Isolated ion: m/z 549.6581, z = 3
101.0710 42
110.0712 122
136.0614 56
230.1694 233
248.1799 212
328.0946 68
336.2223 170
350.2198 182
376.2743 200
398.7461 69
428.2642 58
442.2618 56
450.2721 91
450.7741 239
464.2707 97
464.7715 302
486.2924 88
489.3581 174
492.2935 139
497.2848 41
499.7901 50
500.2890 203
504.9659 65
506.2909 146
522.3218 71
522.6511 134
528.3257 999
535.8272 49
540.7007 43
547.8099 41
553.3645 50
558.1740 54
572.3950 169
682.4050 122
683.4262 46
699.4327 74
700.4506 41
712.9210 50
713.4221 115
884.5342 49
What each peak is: y1 +K(tmt) 376.2743; y2 +L 489.3581; b4 699.4327; b4++ 350.2198; b5++ +P 398.7461; b6++ +S 442.2618; b7++ +Q 506.2909; y3-CH4SO 572.3950; y4-CH4SO 700.4506; y6-CH4SO 884.5342; b3-NH3 553.3645; b4-NH3 682.4050; b7-H2O++ 497.2848; parent-CH4SO+++ 528.3257; Imm-Q 101.0710; whole tag 230.1694
Peptide: (tmt)-RLAEPSQM(ox)LK(tmt) (secure)
Mods: a TMT 6/10/11-plex tag on the N-terminus, oxidation on M8 and a TMT 6/10/11-plex tag on K10
Monoisotopic mass: 1645.9591 Da
Matched intensity: 51%
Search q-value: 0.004
Protein match: Catenin beta-1 (CTNNB1, P35222)
Protein positions: 124-133
Measured neutral mass: 1645.952 Da
Residues the ladder does not order: R1-E4

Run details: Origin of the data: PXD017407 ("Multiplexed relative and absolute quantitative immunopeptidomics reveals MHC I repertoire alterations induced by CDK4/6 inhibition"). Source species: Homo sapiens. The sample: strain: IPC-298; material: cultured cells; extract: MHC class I immunoprecipitated peptides. The proteins had been digested by trypsin. Recorded with HCD fragmentation (instrument: Q Exactive HF).